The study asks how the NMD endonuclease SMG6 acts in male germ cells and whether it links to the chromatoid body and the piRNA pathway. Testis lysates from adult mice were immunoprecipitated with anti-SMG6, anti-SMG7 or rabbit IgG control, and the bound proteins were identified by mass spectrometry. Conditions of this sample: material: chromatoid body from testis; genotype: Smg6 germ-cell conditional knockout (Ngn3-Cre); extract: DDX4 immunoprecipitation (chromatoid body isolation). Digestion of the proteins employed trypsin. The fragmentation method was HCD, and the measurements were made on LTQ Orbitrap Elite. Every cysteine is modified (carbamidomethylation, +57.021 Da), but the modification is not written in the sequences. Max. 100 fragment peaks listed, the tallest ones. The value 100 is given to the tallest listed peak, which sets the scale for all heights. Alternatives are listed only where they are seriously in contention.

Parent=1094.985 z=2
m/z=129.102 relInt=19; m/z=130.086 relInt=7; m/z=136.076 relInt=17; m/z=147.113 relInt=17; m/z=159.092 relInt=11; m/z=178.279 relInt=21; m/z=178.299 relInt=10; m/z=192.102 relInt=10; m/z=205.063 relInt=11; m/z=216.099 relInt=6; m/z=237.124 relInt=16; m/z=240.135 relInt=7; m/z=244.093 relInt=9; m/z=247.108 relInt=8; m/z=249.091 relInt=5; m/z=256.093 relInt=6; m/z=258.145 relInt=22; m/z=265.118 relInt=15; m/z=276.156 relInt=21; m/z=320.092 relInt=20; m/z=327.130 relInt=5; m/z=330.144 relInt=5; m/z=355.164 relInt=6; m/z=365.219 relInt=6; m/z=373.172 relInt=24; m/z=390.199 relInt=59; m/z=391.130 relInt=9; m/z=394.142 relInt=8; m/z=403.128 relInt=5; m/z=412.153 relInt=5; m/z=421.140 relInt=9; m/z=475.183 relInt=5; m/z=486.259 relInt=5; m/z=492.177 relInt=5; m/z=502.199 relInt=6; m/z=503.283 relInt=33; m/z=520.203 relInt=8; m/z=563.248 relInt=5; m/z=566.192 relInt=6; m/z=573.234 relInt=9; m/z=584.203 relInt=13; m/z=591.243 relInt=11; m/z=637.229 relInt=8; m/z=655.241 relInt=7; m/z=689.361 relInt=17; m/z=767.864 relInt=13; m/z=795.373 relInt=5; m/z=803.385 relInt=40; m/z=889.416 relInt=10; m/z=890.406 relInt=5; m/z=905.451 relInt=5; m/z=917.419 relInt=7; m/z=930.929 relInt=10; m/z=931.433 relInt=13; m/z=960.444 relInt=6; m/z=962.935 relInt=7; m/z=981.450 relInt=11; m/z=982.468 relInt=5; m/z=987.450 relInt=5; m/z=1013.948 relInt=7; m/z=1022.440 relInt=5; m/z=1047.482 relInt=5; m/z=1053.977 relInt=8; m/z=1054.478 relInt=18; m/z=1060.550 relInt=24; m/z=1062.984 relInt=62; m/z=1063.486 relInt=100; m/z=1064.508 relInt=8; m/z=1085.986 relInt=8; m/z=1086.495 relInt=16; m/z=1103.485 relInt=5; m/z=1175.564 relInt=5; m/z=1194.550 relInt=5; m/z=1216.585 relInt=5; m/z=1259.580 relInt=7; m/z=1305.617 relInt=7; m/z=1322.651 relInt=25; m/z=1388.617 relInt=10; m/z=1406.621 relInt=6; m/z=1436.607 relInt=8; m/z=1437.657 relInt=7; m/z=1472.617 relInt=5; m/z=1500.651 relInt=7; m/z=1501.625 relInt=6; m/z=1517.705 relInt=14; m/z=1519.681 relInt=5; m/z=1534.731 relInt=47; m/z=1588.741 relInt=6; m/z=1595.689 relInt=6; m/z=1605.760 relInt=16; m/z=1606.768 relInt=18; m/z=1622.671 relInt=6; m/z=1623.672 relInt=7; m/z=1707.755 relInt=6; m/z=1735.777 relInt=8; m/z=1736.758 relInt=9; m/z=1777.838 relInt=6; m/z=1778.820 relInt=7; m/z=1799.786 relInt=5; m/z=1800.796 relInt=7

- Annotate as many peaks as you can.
  y_1 +K at 147.113 | y_2 +E at 276.156 | y_3 +N at 390.199 | y_4 +L at 503.283 | y_5 +W at 689.361 | y_8 +RSQ at 1060.550 | y_9 +D at 1175.564 | y_10 +F at 1322.651 | y_11 +D at 1437.657 | y_12 +P at 1534.731 | y_12^2 at 767.864 | y_13 +A at 1605.760 | y_13^2 at 803.385 | y_15 +GD at 1777.838 | y_15^2 at 889.416 | y_16^2 +M(ox) at 962.935 | b_2 +YT at 265.118 | b_3 +M(ox) at 412.153 | b_5 +GD at 584.203 | b_6 +A at 655.241 | b_15 at 1799.786 | y_1-H2O at 129.102 | y_1-NH3 at 130.086 | y_2-H2O at 258.145 | y_3-NH3 at 373.172 | y_4-NH3 at 486.259 | y_10-NH3 at 1305.617 | y_12-NH3 at 1517.705 | y_13-NH3 at 1588.741 | y_16-CH4SO^2 at 930.929 | b_2-H2O at 247.108 | b_3-H2O at 394.142 | b_5-CH4SO at 520.203 | b_5-H2O at 566.192 | b_6-CH4SO at 591.243 | b_6-H2O at 637.229 | b_13-CH4SO at 1436.607 | b_15-CH4SO at 1735.777 | a_2 at 237.124 | parent-CH4SO^2 at 1062.984 | parent-H2O^2 at 1085.986 | int M(ox)G at 205.063 | int SQ at 216.099 | int NE at 244.093 | int TM(ox) at 249.091 | int M(ox)GD at 320.092 | int M(ox)GDA at 391.130 | int TM(ox)GD at 421.140 | int PDFD at 475.183 | immonium Y at 136.076 | immonium W at 159.092 | y_16-CH4SO^2 iso1 at 931.433 | parent-CH4SO^2 iso1 at 1063.486 | parent-H2O^2 iso1 at 1086.495 | y_13 iso1 at 1606.768 | b_15 iso1 at 1800.796

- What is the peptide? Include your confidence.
  1) YTM(ox)GDAPDFDRSQWLNEK: 0.99